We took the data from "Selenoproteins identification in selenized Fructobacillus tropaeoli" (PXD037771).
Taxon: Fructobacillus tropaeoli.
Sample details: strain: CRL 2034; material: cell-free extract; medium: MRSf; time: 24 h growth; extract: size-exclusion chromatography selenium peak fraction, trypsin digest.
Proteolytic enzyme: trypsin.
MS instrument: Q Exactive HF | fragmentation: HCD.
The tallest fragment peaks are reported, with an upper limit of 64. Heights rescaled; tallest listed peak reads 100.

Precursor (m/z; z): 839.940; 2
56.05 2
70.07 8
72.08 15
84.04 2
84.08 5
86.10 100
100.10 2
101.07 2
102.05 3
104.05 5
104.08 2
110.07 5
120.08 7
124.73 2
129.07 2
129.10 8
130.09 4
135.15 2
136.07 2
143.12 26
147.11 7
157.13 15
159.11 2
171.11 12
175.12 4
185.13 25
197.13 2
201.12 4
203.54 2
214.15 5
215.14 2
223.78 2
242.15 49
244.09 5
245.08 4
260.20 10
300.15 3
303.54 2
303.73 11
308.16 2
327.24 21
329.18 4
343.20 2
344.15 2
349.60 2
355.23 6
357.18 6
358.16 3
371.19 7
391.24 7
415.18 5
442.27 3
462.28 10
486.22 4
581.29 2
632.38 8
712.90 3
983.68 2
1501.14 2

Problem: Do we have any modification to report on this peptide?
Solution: No modification to report.

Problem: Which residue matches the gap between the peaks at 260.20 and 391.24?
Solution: The observed gap, 131.04, agrees with the residue mass of methionine (M), 131.04.

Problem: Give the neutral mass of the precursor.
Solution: 1677.865 Da, i.e. (m/z − 1.00728) × 2.

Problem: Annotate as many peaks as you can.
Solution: 84.04 (imm(E-H2O)) | 84.08 (imm(K-NH3)) | 86.10 (imm(L/I)) | 101.07 (AG-CO internal) | 102.05 (imm(E)) | 104.05 (imm(M)) | 129.07 (AG internal) | 129.10 (y1-H2O) | 130.09 (y1-NH3) | 136.07 (imm(Y)) | 143.12 (GI-CO internal) | 147.11 (y1) | 157.13 (a2) | 171.11 (GI internal) | 185.13 (b2) | 214.15 (a3) | 242.15 (b3) | 245.08 (ED internal) | 260.20 (y2) | 300.15 (GIE internal) | 327.24 (a4) | 344.15 (DLD internal) | 355.23 (b4) | 358.16 (IED internal) | 371.19 (AGIE internal) | 391.24 (y3) | 415.18 (GIED internal) | 462.28 (y4) | 581.29 (b6-H2O) | 632.38 (y6)

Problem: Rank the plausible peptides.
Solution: {"IAGIEDLDGYGLAMLK": "99%"}

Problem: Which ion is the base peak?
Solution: mz=86.10; ion=imm(L/I); description=the immonium ion of leucine or isoleucine

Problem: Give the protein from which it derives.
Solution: inorganic diphosphatase (R53137_KAKDMLNK_00141, A0ABN9YN58), residues 169 to 184; it is shared, with other genes numbering 1.

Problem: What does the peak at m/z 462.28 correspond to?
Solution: m/z 462.28 is y4: the last 4 residues (AMLK), charge 1+.

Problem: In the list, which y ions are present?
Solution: y1, y2, y3, y4 and y6.